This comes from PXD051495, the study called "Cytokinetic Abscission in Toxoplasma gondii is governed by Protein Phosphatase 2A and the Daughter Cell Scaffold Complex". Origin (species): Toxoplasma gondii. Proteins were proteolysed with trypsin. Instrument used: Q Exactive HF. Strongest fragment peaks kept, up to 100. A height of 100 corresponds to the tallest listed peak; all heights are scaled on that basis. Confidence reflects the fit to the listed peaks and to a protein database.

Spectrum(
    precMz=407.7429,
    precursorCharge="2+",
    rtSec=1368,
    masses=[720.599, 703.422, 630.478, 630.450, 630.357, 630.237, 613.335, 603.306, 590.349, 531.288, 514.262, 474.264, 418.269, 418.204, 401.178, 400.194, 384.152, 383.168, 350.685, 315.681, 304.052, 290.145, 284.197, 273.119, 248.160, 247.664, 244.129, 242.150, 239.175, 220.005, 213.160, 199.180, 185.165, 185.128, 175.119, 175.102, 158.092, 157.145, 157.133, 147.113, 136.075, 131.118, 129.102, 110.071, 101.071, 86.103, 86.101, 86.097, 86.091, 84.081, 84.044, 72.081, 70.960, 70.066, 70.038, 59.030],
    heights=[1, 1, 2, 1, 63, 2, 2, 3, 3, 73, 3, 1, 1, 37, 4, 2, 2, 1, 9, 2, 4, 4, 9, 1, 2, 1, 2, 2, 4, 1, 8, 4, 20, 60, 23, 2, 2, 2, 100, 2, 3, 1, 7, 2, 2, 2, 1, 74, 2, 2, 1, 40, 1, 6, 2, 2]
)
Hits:
1. ALVLQDR, probability 99%
Error: +0.5 ppm
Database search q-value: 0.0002
Taxon: Toxoplasma gondii
Observed mass: 813.471 Da
Stretches of unproven order: A1-L2
Peaks accounted for:
mz,ion
157.133,a2+
86.097,immonium L/I
531.288,y4+
630.357,y5+
185.128,b2+
72.081,immonium V
418.204,y3+
175.119,y1+
185.165,int LV-CO
284.197,b3+
213.160,int LV
401.178,y3-NH3+
290.145,y2+
514.262,y4-NH3+
242.150,int LQ
101.071,immonium Q
400.194,y3-H2O+
315.681,y5++
613.335,y5-NH3+
158.092,y1-NH3+
273.119,y2-NH3+
84.044,immonium Q-NH3